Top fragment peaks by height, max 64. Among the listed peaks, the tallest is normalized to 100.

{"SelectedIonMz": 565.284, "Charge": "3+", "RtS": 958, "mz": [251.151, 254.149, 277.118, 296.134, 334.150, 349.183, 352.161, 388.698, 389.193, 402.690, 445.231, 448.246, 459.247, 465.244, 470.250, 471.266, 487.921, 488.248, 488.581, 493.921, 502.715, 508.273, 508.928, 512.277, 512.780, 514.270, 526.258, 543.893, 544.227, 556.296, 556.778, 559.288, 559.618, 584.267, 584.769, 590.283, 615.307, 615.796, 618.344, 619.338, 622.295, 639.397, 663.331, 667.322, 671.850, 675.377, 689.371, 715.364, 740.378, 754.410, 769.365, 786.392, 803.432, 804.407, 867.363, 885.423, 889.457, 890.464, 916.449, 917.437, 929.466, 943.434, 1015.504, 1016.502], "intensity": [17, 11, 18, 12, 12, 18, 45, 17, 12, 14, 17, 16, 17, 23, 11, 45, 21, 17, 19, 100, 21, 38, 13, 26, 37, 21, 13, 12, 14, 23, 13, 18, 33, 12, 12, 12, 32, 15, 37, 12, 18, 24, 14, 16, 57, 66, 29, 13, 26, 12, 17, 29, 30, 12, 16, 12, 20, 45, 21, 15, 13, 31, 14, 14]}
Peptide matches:
- DVHLMAHSQGGLVSSR (confidence 99%)
Intensity explained: 41%
Bonds covered: 9 of 15
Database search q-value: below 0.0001
From protein: DUF676 domain-containing protein (MXAN_2037, Q1DAQ6)
Species: Myxococcus xanthus
Residues whose order the peaks leave open: D1-V2, M5-A6, G10-L12, S14-R16
Annotated peaks: 296.134 -> internal-AHS, 334.150 -> b3-H2O, 349.183 -> y3, 352.161 -> b3, 402.690 -> b7 2+, 448.246 -> y4, 465.244 -> b4, 493.921 -> y14 3+, 514.270 -> y10 2+, 559.288 -> parent-H2O 3+, 559.618 -> parent-NH3 3+, 615.307 -> y12 2+, 663.331 -> y13-NH3 2+, 667.322 -> b6, 671.850 -> y13 2+, 675.377 -> y7, 740.378 -> y14 2+, 803.432 -> y8, 890.464 -> y9

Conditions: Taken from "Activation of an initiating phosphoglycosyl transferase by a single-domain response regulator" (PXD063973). The material is from Myxococcus xanthus DK 1622. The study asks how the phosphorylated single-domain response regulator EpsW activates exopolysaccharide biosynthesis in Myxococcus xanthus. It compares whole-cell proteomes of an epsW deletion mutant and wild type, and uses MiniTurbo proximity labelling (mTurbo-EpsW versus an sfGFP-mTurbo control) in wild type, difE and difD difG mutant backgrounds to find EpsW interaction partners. Recorded for this sample: strain: DK1622 background; material: cells. The proteins underwent trypsin digestion. MS2 spectra: HCD, acquired on Orbitrap Exploris 480.